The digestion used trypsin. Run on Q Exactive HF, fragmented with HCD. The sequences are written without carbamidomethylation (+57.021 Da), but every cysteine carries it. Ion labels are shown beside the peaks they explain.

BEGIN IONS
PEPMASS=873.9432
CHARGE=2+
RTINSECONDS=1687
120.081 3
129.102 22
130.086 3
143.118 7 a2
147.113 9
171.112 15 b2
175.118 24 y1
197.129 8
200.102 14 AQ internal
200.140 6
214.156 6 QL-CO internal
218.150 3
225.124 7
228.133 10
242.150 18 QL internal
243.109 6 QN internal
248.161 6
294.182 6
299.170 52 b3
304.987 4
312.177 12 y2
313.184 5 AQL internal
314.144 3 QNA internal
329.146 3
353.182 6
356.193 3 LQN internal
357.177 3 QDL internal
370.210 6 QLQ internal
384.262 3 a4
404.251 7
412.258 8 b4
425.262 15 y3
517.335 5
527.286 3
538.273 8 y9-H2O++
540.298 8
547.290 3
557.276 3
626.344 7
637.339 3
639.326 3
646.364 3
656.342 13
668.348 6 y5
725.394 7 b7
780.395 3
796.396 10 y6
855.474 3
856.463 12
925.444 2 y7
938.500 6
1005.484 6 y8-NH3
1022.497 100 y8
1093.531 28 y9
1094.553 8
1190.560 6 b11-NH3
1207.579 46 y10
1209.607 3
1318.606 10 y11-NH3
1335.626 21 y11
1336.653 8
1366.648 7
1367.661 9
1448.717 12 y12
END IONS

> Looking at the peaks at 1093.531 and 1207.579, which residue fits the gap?
The step is 114.048; asparagine (N) has residue mass 114.043 and matches it.

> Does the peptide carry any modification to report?
Nope.

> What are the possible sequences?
{"VAQLQNAPEQQDLHR": 0.99}

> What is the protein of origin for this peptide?
Testis-expressed protein 19.2 (Tex19.2, Q9D5S1), residues 229 to 243.